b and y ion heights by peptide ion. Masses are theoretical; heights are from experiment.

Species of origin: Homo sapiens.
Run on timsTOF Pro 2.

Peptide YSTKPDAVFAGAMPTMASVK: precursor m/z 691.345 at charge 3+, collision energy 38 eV
333.213 <31> "y3"
404.250 <30> "y4"
431.719 <50> "b8++"
505.253 <58> "b9++"
535.291 <25> "y5"
540.772 <42> "b10++"
569.282 <24> "b11++"
577.298 <13> "b5"
636.339 <40> "y6"
655.336 <19> "y13++"
692.325 <30> "b6"
718.848 <3> "b14++"
733.391 <100> "y7"
748.368 <17> "y15++"
763.362 <46> "b7"
862.430 <21> "b8"
864.432 <24> "y8"
935.469 <29> "y9"
992.490 <30> "y10"
1009.499 <12> "b9"
1063.527 <15> "y11"
1080.536 <4> "b10"
1137.557 <14> "b11"
1208.595 <34> "b12"
1210.596 <12> "y12"
1668.776 <3> "b16"

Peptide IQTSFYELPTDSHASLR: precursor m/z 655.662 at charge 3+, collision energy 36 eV
242.150 <31> "b2"
343.198 <51> "b3"
375.235 <41> "y3"
430.230 <34> "b4"
446.272 <25> "y4"
492.249 <59> "y9++"
548.791 <10> "y10++"
577.298 <15> "b5"
583.331 <19> "y5"
613.312 <52> "y11++"
670.363 <23> "y6"
694.844 <34> "y12++"
740.361 <12> "b6"
768.378 <34> "y13++"
785.390 <27> "y7"
811.894 <15> "y14++"
839.391 <24> "b15++"
862.418 <9> "y15++"
869.404 <19> "b7"
886.438 <4> "y8"
926.447 <6> "y16++"
983.490 <100> "y9"
1096.575 <22> "y10"
1225.617 <6> "y11"
1388.680 <24> "y12"

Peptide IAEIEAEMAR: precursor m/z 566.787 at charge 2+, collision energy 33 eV
314.171 <35> "b3"
377.197 <58> "y3"
506.239 <48> "y4"
556.298 <31> "b5"
577.276 <52> "y5"
706.319 <93> "y6"
819.403 <100> "y7"
948.445 <80> "y8"
1019.483 <52> "y9"

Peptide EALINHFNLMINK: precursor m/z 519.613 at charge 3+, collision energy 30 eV
261.156 <58> "y2"
314.171 <54> "b3"
374.240 <47> "y3"
440.241 <67> "y7++"
470.238 <49> "b8++"
505.280 <44> "y4"
508.771 <46> "y8++"
565.792 <77> "y9++"
618.364 <8> "y5"
622.334 <100> "y10++"
678.357 <42> "b6"
678.876 <76> "y11++"
714.395 <48> "y12++"
732.407 <73> "y6"
879.476 <45> "y7"
939.468 <41> "b8"
1016.535 <23> "y8"
1130.578 <57> "y9"

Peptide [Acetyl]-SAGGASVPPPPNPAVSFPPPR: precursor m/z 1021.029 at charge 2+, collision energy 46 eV
315.130 <100> "b4"
386.167 <70> "b5"
466.277 <84> "y4"
473.199 <93> "b6"
669.320 <36> "b8"
700.378 <46> "y6"
1469.790 <92> "y14"

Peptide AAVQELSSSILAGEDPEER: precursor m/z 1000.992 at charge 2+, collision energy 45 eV
242.150 <36> "b3"
499.251 <81> "b5"
530.257 <35> "y4"
612.335 <58> "b6"
645.284 <41> "y5"
699.367 <47> "b7"
774.326 <82> "y6"
786.399 <30> "b8"
831.348 <76> "y7"
873.431 <28> "b9"
902.385 <59> "y8"
1015.469 <93> "y9"
1099.599 <100> "b11"
1128.553 <64> "y10"
1170.636 <64> "b12"
1215.585 <6> "y11"
1227.658 <35> "b13"
1302.617 <7> "y12"
1356.701 <31> "b14"
1389.649 <24> "y13"
1502.733 <41> "y14"
1631.776 <50> "y15"

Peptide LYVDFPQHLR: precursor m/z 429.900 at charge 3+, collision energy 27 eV
277.155 <28> "b2"
288.203 <54> "y2"
325.690 <55> "y5++"
399.224 <38> "y6++"
425.262 <100> "y3"
506.272 <24> "y8++"
553.320 <45> "y4"
587.804 <26> "y9++"
638.318 <29> "b5"
650.373 <77> "y5"
797.442 <41> "y6"
912.469 <50> "y7"
1011.537 <23> "y8"

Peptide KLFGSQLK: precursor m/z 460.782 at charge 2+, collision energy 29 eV
388.255 <10> "y3"
389.255 <38> "b3"
475.287 <18> "y4"
532.309 <22> "y5"
533.308 <24> "b5"
661.367 <13> "b6"
679.377 <100> "y6"
774.451 <15> "b7"
792.461 <58> "y7"

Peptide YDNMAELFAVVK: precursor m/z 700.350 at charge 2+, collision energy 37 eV
279.098 <20> "b2"
345.250 <21> "y3"
393.140 <100> "b3"
416.287 <20> "y4"
524.181 <8> "b4"
563.355 <27> "y5"
595.218 <9> "b5"
676.439 <16> "y6"
805.482 <43> "y7"
837.345 <24> "b7"
876.519 <50> "y8"
1007.559 <21> "y9"
1055.450 <12> "b9"
1121.602 <18> "y10"
1236.629 <14> "y11"

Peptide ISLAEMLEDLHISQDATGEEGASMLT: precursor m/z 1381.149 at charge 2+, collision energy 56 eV
451.222 <57> "y4"
522.259 <74> "y5"
579.281 <91> "y6"
645.328 <60> "b6"
708.323 <63> "y7"
758.412 <100> "b7"
837.366 <98> "y8"
887.454 <79> "b8"
894.387 <97> "y9"
995.435 <50> "y10"
1002.481 <52> "b9"
1066.472 <32> "y11"
1115.565 <40> "b10"
1181.499 <60> "y12"
1252.624 <63> "b11"
1309.558 <92> "y13"
1396.590 <37> "y14"
1580.799 <47> "b14"
1695.826 <38> "b15"

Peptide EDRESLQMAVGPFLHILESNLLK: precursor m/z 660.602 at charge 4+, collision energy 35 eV
530.740 <100> "b9++"
574.356 <46> "y5"
590.358 <45> "y10++"
617.253 <50> "b5"
703.398 <47> "y6"
730.337 <88> "b6"
740.930 <73> "y13++"
790.464 <61> "y14++"
816.483 <47> "y7"
825.983 <44> "y15++"
858.395 <64> "b7"
891.503 <71> "y16++"
929.567 <62> "y8"
989.436 <73> "b8"
1033.522 <30> "b18++"
1060.473 <57> "b9"
1066.625 <7> "y9"